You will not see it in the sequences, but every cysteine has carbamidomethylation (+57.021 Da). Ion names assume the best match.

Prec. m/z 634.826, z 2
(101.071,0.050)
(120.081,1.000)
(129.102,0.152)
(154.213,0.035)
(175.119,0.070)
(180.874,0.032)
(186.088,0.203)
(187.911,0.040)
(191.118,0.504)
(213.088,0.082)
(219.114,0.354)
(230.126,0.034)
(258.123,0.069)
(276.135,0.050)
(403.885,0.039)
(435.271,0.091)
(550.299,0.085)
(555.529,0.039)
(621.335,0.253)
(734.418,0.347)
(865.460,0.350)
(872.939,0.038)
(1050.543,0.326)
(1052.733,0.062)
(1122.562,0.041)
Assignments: y1 (175.119), y3 (435.271), y4 (550.299), y5 (621.335), y6 (734.418), y7 (865.460), y9 (1050.543), b2 (219.114), b3 (276.135), b3-H2O (258.123), a2 (191.118), int(GQ) (186.088), immonium Q (101.071), immonium F (120.081)
Best candidate: FAGQMLADLFR
Conf.: confident
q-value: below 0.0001
Taxon: Nitrososphaera viennensis
Stretches of unproven order: F1-A2, L9-F10

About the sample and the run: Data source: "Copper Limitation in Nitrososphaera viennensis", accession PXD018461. Species sampled: Nitrososphaera viennensis EN76. Experimental condition: strain: EN76; material: cells; treatment: copper limitation (TETA chelator); time: 13 days; extract: TRIzol protein extract. Enzyme: trypsin. Measurements were performed with Q Exactive Plus as the instrument. Charge deconvolution was applied to those fragments whose charge was readable.